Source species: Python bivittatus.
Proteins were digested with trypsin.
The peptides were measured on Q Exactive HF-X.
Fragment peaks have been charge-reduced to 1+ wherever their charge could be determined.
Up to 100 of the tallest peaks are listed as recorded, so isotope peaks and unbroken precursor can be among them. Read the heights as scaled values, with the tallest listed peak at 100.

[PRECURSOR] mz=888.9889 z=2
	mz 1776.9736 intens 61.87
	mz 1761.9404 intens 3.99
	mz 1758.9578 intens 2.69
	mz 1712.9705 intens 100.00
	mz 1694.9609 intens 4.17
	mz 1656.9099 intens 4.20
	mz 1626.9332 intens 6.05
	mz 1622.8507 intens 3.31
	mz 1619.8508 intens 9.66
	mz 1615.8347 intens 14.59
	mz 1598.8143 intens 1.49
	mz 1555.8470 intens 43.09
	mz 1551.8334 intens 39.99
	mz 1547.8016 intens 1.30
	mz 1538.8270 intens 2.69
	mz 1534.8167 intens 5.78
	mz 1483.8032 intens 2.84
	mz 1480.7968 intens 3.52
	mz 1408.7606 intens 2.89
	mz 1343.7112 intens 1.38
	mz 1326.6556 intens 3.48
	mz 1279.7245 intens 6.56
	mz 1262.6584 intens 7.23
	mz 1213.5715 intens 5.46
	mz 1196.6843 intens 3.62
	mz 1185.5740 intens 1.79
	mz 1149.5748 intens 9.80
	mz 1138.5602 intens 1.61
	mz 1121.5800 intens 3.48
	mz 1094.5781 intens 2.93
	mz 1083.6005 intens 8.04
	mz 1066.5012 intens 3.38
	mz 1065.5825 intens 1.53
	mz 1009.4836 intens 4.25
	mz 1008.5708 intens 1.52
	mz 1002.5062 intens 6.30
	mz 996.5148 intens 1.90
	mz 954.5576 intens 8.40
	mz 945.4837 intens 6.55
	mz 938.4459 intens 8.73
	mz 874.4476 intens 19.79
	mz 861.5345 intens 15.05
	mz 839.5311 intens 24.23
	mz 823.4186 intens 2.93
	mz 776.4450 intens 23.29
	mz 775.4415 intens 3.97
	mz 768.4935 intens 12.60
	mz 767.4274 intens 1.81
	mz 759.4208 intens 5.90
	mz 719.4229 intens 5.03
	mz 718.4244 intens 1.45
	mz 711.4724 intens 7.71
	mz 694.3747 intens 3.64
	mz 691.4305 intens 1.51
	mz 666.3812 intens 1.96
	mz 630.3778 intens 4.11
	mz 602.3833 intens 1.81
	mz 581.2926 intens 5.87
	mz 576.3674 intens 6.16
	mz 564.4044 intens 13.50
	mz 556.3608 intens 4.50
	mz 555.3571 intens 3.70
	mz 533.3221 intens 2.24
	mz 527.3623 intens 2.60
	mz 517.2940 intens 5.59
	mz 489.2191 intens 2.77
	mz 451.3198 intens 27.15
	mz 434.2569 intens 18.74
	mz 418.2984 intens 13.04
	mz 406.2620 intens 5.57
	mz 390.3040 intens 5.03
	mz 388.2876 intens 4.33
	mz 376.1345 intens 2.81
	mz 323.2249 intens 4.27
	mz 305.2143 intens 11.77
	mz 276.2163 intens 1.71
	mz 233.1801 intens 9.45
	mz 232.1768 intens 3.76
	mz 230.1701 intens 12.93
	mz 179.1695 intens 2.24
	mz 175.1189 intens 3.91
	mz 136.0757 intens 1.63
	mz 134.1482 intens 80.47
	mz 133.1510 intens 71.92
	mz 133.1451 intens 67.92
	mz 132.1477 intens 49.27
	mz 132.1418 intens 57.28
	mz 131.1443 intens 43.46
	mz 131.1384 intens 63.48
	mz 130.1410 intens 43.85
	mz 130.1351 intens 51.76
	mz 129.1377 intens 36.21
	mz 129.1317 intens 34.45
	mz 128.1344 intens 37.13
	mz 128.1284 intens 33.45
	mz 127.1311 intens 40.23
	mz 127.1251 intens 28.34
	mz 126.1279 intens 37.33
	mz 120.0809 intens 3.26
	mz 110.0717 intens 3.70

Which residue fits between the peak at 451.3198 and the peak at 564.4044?
Measured gap 113.0846 versus residue mass 113.0841: a match to leucine or isoleucine (L/I).

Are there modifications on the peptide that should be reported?
Yes. Modification list: a TMTpro tag on the N-terminus, oxidation on M2 and a TMTpro tag on K10.

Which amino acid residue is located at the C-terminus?
Lysine, symbol K.

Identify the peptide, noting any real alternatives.
[+304.2071]-EM[+15.9949]IEDAGFLK[+304.2071]
Conf.: high, 99%

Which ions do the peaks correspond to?
451.3198 [y1]; 564.4044 [y2]; 711.4724 [y3]; 768.4935 [y4]; 839.5311 [y5]; 954.5576 [y6]; 1083.6005 [y7]; 1196.6843 [y8]; 1343.7112 [y9]; 434.2569 [b1]; 581.2926 [b2]; 694.3747 [b3]; 823.4186 [b4]; 938.4459 [b5]; 1009.4836 [b6]; 1066.5012 [b7]; 1213.5715 [b8]; 1326.6556 [b9]; 1065.5825 [y7-H2O]; 1279.7245 [y9-CH4SO]; 517.2940 [b2-CH4SO]; 630.3778 [b3-CH4SO]; 759.4208 [b4-CH4SO]; 874.4476 [b5-CH4SO]; 945.4837 [b6-CH4SO]; 1002.5062 [b7-CH4SO]; 1149.5748 [b8-CH4SO]; 1262.6584 [b9-CH4SO]; 406.2620 [a1]; 666.3812 [a3]; 1185.5740 [a8]; 1776.9736 [parent]; 120.0809 [imm(F)]; 305.2143 [intact tag]; 126.1279 [reporter]; 127.1251 [reporter]; 127.1311 [reporter]; 128.1284 [reporter]; 128.1344 [reporter]; 129.1317 [reporter]; 129.1377 [reporter]; 130.1351 [reporter]; 130.1410 [reporter]; 131.1384 [reporter]; 131.1443 [reporter]; 132.1418 [reporter]; 132.1477 [reporter]; 133.1451 [reporter]; 133.1510 [reporter]; 134.1482 [reporter]

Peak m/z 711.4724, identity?
The ion y3 accounts for m/z 711.4724: the last 3 residues (FLK), charge 1+.